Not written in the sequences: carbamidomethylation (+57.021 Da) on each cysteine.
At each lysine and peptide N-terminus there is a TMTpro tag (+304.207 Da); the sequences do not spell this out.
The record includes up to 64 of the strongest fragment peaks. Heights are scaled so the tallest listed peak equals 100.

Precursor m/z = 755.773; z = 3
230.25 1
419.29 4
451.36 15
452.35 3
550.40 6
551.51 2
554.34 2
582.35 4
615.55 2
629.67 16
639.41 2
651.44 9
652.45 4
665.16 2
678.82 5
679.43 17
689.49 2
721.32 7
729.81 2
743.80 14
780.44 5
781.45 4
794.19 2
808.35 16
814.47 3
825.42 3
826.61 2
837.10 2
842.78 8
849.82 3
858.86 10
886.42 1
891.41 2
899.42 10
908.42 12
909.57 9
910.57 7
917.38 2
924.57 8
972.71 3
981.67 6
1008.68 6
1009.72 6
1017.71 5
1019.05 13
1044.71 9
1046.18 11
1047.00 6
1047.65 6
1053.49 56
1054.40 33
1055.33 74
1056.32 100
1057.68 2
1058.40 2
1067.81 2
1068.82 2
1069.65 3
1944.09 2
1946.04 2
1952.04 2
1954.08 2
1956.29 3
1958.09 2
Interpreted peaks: 451.36 [y1 +K], 550.40 [y2 +V], 651.44 [y3 +T], 780.44 [y4 +E], 1008.68 [y6 +VE], 721.32 [y7^2 +K], 814.47 [y8^2 +W], 842.78 [y9^2 +G], 419.29 [b1 +N], 582.35 [b2 +Y], 639.41 [b3 +G], 825.42 [b4 +W], 629.67 [b5^2 +K], 678.82 [b6^2 +V], 743.80 [b7^2 +E], 858.86 [b9^2 +ET], 908.42 [b10^2 +V], 808.35 [b8^2 or b4-NH3], 899.42 [b10-H2O^2 or b10-NH3^2], 452.35 [y1 M+1], 551.51 [y2 M+1], 652.45 [y3 M+1], 826.61 [b4 M+1]
Leading candidate: NYGWKVEETVK [near certain]
Mods: only the fixed ones
Chemical formula: C86[13C]21H168N18[15N]6O28
Share of listed intensity explained: 28%
Precursor neutral mass: 2264.297 Da

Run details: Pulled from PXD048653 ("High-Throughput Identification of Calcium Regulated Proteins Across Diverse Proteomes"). Sample source (organism): Homo sapiens. Experimental condition: strain: HEK293T; material: cell lysate, soluble fraction after heating; treatment: thermal gradient 42-62 °C (PISA); fraction: 2. The peptides result from digestion with trypsin. The measurements used Orbitrap Eclipse as the mass spectrometer and CID for fragmentation. Fragment m/z values are accurate only to about 0.5.